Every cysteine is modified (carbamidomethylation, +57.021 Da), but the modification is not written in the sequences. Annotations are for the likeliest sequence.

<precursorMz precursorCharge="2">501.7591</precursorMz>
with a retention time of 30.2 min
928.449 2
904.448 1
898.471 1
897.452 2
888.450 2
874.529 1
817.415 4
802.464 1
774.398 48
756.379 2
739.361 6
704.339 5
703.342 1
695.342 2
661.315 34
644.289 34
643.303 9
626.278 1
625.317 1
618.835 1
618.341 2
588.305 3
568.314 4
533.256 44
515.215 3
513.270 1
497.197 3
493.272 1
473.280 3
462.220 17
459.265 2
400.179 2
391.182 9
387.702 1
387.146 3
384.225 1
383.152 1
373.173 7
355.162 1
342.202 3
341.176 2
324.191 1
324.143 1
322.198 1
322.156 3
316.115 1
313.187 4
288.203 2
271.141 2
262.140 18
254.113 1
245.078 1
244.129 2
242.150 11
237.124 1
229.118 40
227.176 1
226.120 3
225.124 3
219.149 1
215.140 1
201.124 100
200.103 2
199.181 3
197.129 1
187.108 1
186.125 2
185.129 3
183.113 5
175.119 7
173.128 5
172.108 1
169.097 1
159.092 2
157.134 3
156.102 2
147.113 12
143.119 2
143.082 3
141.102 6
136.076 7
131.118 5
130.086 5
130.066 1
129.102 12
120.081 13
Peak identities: y1-H2O (129.102); y1-NH3 (130.086); AA internal (143.082); y1 (147.113); QA-CO internal (172.108); LL-CO internal (199.181); QA internal (200.103); a2 (201.124); LL internal (227.176); b2 (229.118); LQ internal (242.150); y2-H2O (244.129); Q[Deamidated]D internal (245.078); y2 (262.140); QAA internal (271.141); LQA internal (313.187); AQ[Deamidated]D internal (316.115); y6-H2O 2+ (322.156); b3-H2O (324.191); b3 (342.202); y3-H2O (373.173); LQAA internal (384.225); y7 2+ (387.702); y3 (391.182); y4 (462.220); y5 (533.256); y6-H2O (643.303); y6-NH3 (644.289); y6 (661.315); y7 (774.398)
Likeliest peptide: DLLQAAQ[Deamidated]DK
Chance of being right: 0.99
Formula: C42H71N11O17; Matched intensity: 75%; Bond coverage: 7 of 8; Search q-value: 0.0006; Source protein: Laminin subunit beta-2 (LAMB2, P55268); Residues: 1740-1748; Species: Homo sapiens; Order taken from the database: D1-L2

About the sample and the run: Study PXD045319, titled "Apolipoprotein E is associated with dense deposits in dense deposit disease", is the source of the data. Biological source: Homo sapiens. Sample details: material: laser-microdissected glomeruli (FFPE kidney biopsy). Digestion protease: trypsin.